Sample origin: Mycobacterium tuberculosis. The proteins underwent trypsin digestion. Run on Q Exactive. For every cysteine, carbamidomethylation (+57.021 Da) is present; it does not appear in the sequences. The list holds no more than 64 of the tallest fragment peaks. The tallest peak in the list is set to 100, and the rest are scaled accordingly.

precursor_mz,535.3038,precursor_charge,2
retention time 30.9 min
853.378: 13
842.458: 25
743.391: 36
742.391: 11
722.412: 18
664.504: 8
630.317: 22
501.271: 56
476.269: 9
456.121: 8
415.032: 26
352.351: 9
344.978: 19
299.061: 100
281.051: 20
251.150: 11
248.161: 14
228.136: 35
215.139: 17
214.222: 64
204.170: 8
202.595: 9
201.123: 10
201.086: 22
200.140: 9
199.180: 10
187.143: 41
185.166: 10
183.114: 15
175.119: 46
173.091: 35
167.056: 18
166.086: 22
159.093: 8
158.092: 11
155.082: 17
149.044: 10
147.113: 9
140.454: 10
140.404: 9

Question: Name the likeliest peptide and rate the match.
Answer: GAVVLEPATGR, near certain

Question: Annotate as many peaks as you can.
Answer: y5 501.271 | y1 175.119 | y7 743.391 | b3 228.136 | y8 842.458 | y6 630.317 | y1-NH3 158.092 | a3 200.140